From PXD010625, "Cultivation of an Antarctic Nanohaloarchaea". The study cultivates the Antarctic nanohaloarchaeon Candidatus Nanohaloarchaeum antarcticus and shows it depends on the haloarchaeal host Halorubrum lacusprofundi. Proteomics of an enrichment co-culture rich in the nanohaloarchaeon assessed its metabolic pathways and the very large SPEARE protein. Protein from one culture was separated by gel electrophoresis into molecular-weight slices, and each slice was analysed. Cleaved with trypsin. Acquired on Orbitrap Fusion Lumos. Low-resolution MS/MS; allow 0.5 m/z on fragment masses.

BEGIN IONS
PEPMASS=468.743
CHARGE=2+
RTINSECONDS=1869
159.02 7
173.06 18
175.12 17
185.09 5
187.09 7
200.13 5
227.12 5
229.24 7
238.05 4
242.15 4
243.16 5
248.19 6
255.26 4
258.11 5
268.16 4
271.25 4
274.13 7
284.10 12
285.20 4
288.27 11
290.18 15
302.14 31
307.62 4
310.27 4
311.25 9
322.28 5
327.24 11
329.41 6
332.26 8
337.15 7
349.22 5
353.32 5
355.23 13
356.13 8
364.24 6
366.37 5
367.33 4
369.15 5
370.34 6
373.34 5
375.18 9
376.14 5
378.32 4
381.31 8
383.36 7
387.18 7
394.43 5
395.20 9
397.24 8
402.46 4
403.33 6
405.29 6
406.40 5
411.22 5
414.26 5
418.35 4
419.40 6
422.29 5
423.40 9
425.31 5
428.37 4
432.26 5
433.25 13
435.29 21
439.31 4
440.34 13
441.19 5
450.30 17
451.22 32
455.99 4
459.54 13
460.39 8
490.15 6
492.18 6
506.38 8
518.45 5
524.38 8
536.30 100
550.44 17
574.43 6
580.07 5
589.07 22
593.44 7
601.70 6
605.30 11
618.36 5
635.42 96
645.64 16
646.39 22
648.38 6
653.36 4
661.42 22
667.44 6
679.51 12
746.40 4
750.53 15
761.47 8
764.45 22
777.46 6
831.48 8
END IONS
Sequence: DGEVTFLR
Est. probability: 0.99
Mods: none; Molecular formula: C41H65N11O14; Share of listed intensity explained: 33%; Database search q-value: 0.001; Neutral mass: 935.471 Da; Order taken from the database: D1-G2
Fragment assignments: 173.06 is b2+, 175.12 is y1+, 274.13 is a3+, 284.10 is b3-H2O+, 288.27 is y2+, 302.14 is b3+, 435.29 is y3+, 536.30 is y4+, 618.36 is y5-NH3+, 635.42 is y5+, 746.40 is y6-H2O+, 764.45 is y6+